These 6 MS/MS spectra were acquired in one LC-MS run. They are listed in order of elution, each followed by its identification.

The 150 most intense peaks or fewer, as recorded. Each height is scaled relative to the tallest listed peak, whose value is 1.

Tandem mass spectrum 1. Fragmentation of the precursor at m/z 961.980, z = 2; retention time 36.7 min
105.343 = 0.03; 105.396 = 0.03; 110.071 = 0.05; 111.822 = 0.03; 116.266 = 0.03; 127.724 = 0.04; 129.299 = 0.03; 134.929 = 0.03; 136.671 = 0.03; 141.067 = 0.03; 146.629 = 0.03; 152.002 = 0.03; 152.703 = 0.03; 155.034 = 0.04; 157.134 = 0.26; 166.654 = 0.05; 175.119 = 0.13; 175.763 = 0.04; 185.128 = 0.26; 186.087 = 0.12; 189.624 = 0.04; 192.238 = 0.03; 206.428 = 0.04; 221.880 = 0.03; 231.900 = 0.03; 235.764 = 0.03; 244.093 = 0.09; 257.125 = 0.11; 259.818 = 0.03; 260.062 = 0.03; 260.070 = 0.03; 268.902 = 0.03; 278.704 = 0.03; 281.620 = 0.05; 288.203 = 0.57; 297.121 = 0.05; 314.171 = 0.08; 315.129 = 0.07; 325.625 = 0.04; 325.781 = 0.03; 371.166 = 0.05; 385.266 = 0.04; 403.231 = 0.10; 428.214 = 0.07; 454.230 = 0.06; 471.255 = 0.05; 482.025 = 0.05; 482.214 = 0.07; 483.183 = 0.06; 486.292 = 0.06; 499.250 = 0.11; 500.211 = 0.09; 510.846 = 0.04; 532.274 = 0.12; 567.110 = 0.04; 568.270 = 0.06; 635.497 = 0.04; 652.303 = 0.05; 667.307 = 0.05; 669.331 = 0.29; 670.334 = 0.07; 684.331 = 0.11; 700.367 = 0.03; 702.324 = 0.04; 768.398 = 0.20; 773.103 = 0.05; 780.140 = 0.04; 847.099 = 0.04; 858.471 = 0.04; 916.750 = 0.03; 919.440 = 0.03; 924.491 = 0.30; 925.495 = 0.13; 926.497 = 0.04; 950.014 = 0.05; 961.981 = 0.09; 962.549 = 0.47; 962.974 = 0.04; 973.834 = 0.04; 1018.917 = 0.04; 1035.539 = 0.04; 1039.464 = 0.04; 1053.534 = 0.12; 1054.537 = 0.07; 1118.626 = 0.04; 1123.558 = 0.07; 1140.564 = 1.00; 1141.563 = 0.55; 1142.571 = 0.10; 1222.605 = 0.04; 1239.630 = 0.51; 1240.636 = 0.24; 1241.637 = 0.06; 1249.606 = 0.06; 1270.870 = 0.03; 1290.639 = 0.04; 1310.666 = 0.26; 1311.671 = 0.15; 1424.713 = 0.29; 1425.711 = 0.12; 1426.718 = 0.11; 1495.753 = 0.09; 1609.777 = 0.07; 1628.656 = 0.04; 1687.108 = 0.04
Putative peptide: ALENANAVSEGVVHEDLR
Confidence in the match: confident, 99%
Fragment matches: 1140.564 is y10, 288.203 is y2, 1141.563 is y10 13C, 1239.630 is y11, 924.491 is y8, 669.331 is y5, 1424.713 is y13, 157.134 is a2, 1310.666 is y12, 185.128 is b2, 1240.636 is y11 13C, 768.398 is y6, 1311.671 is y12 13C, 925.495 is y8 13C, 175.119 is y1, 1425.711 is y13 13C, 1053.534 is y9, 186.087 is internal NA, 532.274 is y4, 257.125 is internal ANA, 684.331 is b7, 1426.718 is y13 13C2, 499.250 is b5, 1142.571 is y10 13C2, 403.231 is y3, 244.093 is internal EN, 1495.753 is y14, 961.981 is parent^2, 314.171 is b3, 670.334 is y5 13C, 428.214 is b4, 315.129 is internal ENA, 1054.537 is y9 13C, 1241.637 is y11 13C2, 371.166 is internal NANA, 471.255 is a5, 297.121 is internal ENA-H2O, 667.307 is b7-NH3, 110.071 is Imm-H, 652.303 is y5-NH3, 1222.605 is y11-NH3, 1039.464 is b11-NH3, 926.497 is y8 13C2

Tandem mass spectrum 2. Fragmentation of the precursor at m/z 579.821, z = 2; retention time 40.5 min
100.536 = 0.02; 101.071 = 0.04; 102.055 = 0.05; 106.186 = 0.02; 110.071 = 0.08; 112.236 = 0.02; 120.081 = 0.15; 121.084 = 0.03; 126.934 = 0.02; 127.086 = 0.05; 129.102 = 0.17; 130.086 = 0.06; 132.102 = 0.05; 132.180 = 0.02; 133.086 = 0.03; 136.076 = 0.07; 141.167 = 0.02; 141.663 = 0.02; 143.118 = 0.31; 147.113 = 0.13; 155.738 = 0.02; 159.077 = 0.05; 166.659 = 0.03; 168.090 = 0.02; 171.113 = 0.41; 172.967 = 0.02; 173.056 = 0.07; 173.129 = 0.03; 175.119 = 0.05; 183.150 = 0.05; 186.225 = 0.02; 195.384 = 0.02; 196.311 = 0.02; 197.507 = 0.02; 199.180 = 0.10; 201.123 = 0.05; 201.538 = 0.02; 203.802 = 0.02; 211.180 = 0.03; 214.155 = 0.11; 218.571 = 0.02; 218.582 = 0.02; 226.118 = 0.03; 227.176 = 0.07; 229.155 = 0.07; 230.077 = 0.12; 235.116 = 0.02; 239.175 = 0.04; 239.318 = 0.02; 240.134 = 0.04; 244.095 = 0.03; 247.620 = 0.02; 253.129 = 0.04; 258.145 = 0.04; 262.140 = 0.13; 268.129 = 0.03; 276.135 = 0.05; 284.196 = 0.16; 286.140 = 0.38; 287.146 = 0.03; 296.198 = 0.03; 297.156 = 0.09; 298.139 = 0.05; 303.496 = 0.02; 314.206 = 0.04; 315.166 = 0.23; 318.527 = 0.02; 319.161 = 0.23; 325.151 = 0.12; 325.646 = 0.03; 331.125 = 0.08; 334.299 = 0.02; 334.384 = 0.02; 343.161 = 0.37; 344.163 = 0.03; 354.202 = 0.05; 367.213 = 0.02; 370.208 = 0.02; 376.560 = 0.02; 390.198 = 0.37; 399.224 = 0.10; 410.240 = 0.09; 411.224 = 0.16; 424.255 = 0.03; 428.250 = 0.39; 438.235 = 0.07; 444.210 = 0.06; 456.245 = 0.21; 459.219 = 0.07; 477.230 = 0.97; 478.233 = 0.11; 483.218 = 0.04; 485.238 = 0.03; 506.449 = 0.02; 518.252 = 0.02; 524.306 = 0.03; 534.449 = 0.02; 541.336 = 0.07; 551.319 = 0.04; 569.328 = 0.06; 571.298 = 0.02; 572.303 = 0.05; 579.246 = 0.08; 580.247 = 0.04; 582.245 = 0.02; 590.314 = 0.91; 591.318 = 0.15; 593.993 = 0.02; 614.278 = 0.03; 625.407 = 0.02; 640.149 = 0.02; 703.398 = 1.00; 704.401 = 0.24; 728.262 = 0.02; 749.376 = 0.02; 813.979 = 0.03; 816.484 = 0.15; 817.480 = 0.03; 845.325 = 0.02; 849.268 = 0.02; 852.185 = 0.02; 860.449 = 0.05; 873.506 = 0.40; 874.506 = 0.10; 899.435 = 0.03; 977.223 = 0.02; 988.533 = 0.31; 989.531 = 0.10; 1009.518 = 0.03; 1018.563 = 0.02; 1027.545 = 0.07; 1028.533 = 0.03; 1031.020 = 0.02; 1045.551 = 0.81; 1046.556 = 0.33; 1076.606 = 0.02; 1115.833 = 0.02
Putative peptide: LGDGLLLSAGDK
Confidence in the match: confident, 99%
Fragment matches: 703.398 is y7, 477.230 is y5, 590.314 is y6, 1045.551 is y11, 171.113 is b2, 873.506 is y9, 428.250 is y9-H2O^2, 286.140 is b3, 343.161 is b4, 390.198 is y4, 1046.556 is y11 13C, 143.118 is a2, 988.533 is y10, 704.401 is y7 13C, 319.161 is y3, 315.166 is a4, 456.245 is b5, 129.102 is y1-H2O, 284.196 is internal GLL, 816.484 is y8, 591.318 is y6 13C, 147.113 is y1, 262.140 is y2, 230.077 is internal GDG, 325.151 is b4-H2O, 478.233 is y5 13C, 989.531 is y10 13C, 199.180 is internal LL-CO, 399.224 is internal DGLL, 874.506 is y9 13C, 331.125 is internal SAGD, 541.336 is a6, 1027.545 is y11-H2O, 459.219 is y5-H2O, 227.176 is internal LL, 438.235 is b5-H2O, 173.056 is internal GD, 569.328 is b6, 130.086 is y1-NH3, 572.303 is y6-H2O, 201.123 is internal LS, 159.077 is internal SA, 258.145 is a3, 551.319 is b6-H2O, 314.206 is internal LLS, 344.163 is b4 13C, 1028.533 is y11-NH3, 173.129 is internal LS-CO, 287.146 is b3 13C, 296.198 is internal LLS-H2O, 244.095 is internal AGD, 268.129 is b3-H2O

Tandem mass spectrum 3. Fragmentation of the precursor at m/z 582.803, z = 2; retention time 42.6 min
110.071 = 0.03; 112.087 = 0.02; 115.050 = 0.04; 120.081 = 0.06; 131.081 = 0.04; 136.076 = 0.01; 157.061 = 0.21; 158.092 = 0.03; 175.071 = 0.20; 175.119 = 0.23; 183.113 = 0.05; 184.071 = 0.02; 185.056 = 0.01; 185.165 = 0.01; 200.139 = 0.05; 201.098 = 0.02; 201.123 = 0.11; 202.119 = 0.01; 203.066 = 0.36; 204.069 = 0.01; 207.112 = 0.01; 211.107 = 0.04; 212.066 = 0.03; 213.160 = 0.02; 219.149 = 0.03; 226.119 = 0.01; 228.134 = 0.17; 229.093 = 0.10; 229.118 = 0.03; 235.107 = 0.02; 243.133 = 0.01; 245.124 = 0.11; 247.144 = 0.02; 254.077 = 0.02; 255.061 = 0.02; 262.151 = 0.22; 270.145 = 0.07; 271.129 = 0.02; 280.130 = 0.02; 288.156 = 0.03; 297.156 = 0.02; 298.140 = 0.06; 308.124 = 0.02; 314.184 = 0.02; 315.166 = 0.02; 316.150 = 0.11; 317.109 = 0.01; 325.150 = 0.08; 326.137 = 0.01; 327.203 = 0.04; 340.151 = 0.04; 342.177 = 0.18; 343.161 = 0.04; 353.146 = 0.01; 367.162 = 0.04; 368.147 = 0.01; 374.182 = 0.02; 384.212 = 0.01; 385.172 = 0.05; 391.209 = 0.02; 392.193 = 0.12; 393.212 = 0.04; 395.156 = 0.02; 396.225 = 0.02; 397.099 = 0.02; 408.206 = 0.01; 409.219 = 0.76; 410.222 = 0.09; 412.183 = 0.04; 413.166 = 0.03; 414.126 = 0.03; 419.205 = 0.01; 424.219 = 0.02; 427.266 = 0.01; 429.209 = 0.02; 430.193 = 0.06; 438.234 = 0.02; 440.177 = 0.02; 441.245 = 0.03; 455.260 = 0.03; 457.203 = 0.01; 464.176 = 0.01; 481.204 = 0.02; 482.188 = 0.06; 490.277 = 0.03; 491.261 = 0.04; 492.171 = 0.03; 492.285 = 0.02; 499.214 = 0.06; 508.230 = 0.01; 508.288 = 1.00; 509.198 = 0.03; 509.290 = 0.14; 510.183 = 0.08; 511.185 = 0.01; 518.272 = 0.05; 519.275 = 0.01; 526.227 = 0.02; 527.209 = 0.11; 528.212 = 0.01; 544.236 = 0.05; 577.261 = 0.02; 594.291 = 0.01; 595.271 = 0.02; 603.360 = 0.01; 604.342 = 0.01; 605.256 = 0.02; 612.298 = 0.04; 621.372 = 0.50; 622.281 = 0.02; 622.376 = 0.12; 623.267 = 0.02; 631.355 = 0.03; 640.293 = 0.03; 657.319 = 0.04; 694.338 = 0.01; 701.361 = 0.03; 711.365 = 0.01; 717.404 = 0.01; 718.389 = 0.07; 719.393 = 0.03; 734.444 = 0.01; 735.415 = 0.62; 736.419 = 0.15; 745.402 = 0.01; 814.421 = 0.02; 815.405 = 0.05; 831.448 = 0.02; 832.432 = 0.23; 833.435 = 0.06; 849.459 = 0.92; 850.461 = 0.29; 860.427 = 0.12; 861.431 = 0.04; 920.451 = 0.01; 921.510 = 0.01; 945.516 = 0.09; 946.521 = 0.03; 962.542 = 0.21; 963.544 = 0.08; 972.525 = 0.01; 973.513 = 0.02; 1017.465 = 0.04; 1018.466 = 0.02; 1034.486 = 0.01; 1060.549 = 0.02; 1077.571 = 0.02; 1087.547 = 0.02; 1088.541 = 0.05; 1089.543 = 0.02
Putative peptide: SDLNNLVFSR
Confidence in the match: confident, 99%
Fragment matches: 508.288 is y4, 849.459 is y7, 409.219 is y3, 735.415 is y6, 621.372 is y5, 203.066 is b2, 850.461 is y7 13C, 832.432 is y7-NH3, 175.119 is y1, 262.151 is y2, 962.542 is y8, 175.071 is a2, 342.177 is internal LNN, 228.134 is internal LN, 736.419 is y6 13C, 509.290 is y4 13C, 622.376 is y5 13C, 392.193 is y3-NH3, 316.150 is b3, 245.124 is y2-NH3, 201.123 is internal DL-CO, 527.209 is b5-NH3, 229.093 is internal NN, 945.516 is y8-NH3, 410.222 is y3 13C, 963.544 is y8 13C, 718.389 is y6-NH3, 120.081 is Imm-F, 833.435 is y7-NH3 13C, 430.193 is b4, 298.140 is b3-H2O, 200.139 is internal LN-CO, 544.236 is b5, 657.319 is b6, 343.161 is internal DLN, 412.183 is b4-H2O, 491.261 is y4-NH3, 327.203 is internal NLV, 441.245 is internal NNLV, 640.293 is b6-NH3, 229.118 is internal DL, 158.092 is y1-NH3, 413.166 is b4-NH3, 219.149 is internal VF-CO, 288.156 is a3, 946.521 is y8-NH3 13C, 490.277 is y4-H2O, 455.260 is internal LNNL, 719.393 is y6-NH3 13C, 391.209 is y3-H2O, 247.144 is internal VF, 1077.571 is y9, 112.087 is Imm-R-NH3, 1060.549 is y9-NH3, 201.098 is internal NN-CO, 235.107 is internal FS, 526.227 is b5-H2O, 831.448 is y7-H2O, 213.160 is internal LV, 717.404 is y6-H2O, 185.056 is b2-H2O, 207.112 is internal FS-CO, 185.165 is internal LV-CO, 603.360 is y5-H2O, 528.212 is b5-NH3 13C, 457.203 is internal DLNN, 604.342 is y5-NH3, 204.069 is b2 13C

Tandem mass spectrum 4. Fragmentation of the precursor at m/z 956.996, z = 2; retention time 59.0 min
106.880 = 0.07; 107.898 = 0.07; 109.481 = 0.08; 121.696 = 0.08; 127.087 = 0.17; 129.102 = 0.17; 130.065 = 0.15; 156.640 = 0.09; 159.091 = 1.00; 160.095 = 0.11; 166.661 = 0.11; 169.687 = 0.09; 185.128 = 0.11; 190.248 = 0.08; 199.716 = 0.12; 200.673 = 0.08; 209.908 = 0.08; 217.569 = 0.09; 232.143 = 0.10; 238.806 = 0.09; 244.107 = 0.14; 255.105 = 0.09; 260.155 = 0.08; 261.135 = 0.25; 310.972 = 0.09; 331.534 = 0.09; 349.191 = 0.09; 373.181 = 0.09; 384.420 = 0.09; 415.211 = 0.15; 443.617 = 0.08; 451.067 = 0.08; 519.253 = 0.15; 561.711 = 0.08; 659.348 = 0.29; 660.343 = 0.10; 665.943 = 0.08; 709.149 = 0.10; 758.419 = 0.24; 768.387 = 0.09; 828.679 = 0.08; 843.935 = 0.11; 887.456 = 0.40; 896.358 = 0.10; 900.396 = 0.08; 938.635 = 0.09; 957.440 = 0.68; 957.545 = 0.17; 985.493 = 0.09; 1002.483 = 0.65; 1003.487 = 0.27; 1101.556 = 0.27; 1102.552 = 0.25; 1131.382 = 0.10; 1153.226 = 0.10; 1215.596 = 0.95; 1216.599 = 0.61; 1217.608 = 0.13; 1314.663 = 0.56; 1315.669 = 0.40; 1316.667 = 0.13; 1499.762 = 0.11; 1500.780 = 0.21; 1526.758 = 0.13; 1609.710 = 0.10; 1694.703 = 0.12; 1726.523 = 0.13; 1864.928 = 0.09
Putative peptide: (carb)-ALWGKVNVDEVGGEALGR
Confidence in the match: probable, 95%
Fragment matches: 159.091 is Imm-W, 1215.596 is y12, 1002.483 is y10, 1216.599 is y12 13C, 1314.663 is y13, 1315.669 is y13 13C, 887.456 is y9, 659.348 is y7, 1101.556 is y11, 1003.487 is y10 13C, 1102.552 is y11 13C, 758.419 is y8, 244.107 is internal WG, 1217.608 is y12 13C2, 1316.667 is y13 13C2, 1499.762 is y15, 185.128 is internal AL, 160.095 is Imm-W 13C, 232.143 is y2

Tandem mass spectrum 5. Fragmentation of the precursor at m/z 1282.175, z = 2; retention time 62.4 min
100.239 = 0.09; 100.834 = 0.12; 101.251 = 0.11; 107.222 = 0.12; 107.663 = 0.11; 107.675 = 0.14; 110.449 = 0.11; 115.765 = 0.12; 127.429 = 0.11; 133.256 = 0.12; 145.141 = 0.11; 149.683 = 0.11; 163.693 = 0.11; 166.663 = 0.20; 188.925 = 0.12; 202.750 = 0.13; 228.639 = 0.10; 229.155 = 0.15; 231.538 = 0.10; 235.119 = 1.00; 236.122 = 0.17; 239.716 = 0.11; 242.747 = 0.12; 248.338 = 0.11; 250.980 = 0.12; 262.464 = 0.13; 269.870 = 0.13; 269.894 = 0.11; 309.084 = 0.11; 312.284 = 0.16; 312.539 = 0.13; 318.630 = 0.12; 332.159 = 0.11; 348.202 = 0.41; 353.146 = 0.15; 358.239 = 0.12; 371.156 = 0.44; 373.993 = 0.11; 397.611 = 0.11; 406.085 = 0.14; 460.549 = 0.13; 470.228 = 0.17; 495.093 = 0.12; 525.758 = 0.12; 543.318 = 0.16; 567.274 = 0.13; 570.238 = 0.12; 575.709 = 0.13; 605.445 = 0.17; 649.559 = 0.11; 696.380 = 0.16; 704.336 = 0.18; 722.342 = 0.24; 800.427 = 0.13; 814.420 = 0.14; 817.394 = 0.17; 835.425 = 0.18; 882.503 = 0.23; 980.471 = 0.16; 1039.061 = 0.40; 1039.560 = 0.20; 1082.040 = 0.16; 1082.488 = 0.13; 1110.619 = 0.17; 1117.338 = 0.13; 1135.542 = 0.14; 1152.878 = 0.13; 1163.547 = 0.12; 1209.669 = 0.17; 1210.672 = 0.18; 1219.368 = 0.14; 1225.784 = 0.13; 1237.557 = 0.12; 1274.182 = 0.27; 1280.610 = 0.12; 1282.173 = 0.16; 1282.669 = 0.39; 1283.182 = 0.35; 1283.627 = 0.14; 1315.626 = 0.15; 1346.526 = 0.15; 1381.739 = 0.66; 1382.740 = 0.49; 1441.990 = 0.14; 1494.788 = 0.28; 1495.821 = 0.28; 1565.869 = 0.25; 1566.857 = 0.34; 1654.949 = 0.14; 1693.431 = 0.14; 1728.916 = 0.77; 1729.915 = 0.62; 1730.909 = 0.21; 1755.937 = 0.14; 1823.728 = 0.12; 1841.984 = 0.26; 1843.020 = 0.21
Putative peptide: EATSVPHIYAIGDVVEGRPELTPI
Confidence in the match: probable, 90%
Fragment matches: 1728.916 is y16, 1381.739 is y13, 1729.915 is y16 13C, 1382.740 is y13 13C, 371.156 is b4-H2O, 348.202 is internal PHI, 1282.669 is parent^2 13C, 1283.182 is parent^2 13C2, 1494.788 is y14, 1841.984 is y17, 1565.869 is y15, 722.342 is b7, 882.503 is y8, 1730.909 is y16 13C2, 704.336 is b7-H2O, 1210.672 is y11 13C, 835.425 is b8, 1209.669 is y11, 470.228 is b5-H2O, 1110.619 is y10, 980.471 is b9-H2O, 1282.173 is parent^2, 229.155 is y2, 567.274 is b6-H2O

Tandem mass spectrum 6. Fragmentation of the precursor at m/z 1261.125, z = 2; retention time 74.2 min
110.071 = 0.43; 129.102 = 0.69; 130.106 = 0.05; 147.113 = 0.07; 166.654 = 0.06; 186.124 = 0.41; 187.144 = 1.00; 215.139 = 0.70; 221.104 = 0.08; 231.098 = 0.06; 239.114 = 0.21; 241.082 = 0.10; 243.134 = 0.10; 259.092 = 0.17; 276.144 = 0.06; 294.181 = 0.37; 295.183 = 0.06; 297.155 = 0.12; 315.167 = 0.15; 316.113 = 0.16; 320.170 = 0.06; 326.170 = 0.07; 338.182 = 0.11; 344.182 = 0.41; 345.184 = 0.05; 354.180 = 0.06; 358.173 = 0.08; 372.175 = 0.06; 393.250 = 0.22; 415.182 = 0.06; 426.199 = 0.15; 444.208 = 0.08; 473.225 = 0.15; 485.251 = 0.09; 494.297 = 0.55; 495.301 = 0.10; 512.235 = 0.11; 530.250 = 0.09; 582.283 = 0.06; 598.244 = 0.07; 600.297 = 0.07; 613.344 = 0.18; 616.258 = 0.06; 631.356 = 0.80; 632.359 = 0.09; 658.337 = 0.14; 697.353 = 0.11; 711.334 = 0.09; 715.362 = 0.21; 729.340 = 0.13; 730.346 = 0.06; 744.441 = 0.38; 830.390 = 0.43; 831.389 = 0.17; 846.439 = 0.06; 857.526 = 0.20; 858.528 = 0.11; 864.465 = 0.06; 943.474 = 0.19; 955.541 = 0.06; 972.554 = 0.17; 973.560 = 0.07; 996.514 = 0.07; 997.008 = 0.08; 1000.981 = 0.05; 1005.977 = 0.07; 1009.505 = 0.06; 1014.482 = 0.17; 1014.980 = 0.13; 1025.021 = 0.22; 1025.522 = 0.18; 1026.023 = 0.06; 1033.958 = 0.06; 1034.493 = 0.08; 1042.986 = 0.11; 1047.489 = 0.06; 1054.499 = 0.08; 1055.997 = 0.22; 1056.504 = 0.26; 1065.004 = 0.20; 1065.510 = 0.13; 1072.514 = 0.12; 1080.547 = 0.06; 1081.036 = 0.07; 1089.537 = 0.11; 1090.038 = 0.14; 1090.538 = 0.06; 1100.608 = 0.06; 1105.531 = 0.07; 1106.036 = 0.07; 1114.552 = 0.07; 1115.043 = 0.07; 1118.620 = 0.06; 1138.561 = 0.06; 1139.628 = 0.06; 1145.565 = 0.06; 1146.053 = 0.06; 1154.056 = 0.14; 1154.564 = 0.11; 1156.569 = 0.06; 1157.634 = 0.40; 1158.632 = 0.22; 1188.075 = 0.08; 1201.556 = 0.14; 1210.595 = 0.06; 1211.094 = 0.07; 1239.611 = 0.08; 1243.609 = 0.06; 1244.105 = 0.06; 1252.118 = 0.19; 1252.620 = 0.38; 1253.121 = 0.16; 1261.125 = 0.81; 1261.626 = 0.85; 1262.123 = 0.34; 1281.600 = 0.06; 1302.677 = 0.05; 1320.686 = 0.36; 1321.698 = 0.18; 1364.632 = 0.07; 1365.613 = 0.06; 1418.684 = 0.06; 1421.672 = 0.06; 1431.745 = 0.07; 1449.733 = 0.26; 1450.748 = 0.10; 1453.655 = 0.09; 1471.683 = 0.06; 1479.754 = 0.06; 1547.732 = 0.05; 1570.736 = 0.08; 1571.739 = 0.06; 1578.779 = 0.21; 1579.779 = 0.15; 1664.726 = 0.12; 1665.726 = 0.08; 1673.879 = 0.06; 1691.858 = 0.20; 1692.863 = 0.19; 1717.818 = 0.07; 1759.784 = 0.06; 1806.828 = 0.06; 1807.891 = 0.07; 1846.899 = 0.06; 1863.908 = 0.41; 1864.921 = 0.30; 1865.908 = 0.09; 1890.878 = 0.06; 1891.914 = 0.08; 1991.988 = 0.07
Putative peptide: TLEEGKGDLEEYGQDLLHTVFK
Confidence in the match: confident, 99%
Fragment matches: 187.144 is a2, 1261.626 is parent^2 13C, 1261.125 is parent^2, 631.356 is y5, 215.139 is b2, 129.102 is y1-H2O, 494.297 is y4, 830.390 is b8, 110.071 is Imm-H, 1863.908 is y16, 344.182 is b3, 186.124 is internal GK, 1157.634 is y10, 1252.620 is parent-NH3^2, 744.441 is y6, 294.181 is y2, 1320.686 is y11, 1262.123 is parent^2 13C2, 1864.921 is y16 13C, 1449.733 is y12, 1056.504 is b19-H2O^2 13C, 1055.997 is b19-H2O^2, 393.250 is y3, 1158.632 is y10 13C, 1025.021 is y18^2, 1578.779 is y13, 715.362 is b7, 239.114 is internal HT, 857.526 is y7, 1065.004 is b19^2, 1691.858 is y14, 1692.863 is y14 13C, 1252.118 is parent-H2O^2, 943.474 is b9, 1321.698 is y11 13C, 613.344 is y5-H2O, 1025.522 is y18^2 13C, 259.092 is internal EE, 831.389 is b8 13C, 972.554 is y8, 1014.482 is b18^2, 1253.121 is parent-NH3^2 13C, 316.113 is internal EEG, 315.167 is internal EGK, 1579.779 is y13 13C, 473.225 is b4, 1201.556 is b11, 658.337 is b6, 1154.056 is y20^2, 1090.038 is y19^2 13C, 1065.510 is b19^2 13C, 1014.980 is b18^2 13C, 1664.726 is b15, 1072.514 is b10, 297.155 is internal EGK-H2O, 1089.537 is y19^2, 858.528 is y7 13C, 697.353 is b7-H2O, 338.182 is internal HTV, 512.235 is b5-H2O, 1154.564 is y20^2 13C, 241.082 is internal EE-H2O, 243.134 is internal LE, 495.301 is y4 13C, 1450.748 is y12 13C, 485.251 is internal HTVF, 1865.908 is y16 13C2, 632.359 is y5 13C, 530.250 is b5, 711.334 is b13^2, 1188.075 is b21^2, 221.104 is internal HT-H2O, 358.173 is internal GKGD, 444.208 is internal EEGK, 1054.499 is b10-H2O, 997.008 is y17^2 13C, 1665.726 is b15 13C, 1364.632 is b12, 1211.094 is y21^2 13C, 1114.552 is b20^2, 1991.988 is y17, 1431.745 is y12-H2O, 1105.531 is b20-H2O^2, 326.170 is b3-H2O, 1106.036 is b20-H2O^2 13C, 1005.977 is b18-NH3^2, 996.514 is y17^2, 147.113 is y1, 973.560 is y8 13C, 1080.547 is y19-H2O^2, 1890.878 is b17, 415.182 is internal GDLE, 1139.628 is y10-H2O, 1100.608 is y9, 1026.023 is y18^2 13C2, 1090.538 is y19^2 13C2, 295.183 is y2 13C, 846.439 is y14^2, 1846.899 is y16-NH3, 1210.595 is y21^2, 231.098 is internal EE-CO, 320.170 is internal HTV-H2O, 1759.784 is b16-H2O, 372.175 is internal LEE, 345.184 is b3 13C, 130.106 is y1-H2O 13C, 1302.677 is y11-H2O

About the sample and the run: The sample is from Homo sapiens. The sample: clinical group: histologically normal; time: adult; material: liver; extract: basic reversed-phase peptide fractionation; method: basic reversed-phase fractionation, LTQ Orbitrap Velos; fraction: 24. Peptides were fragmented with HCD.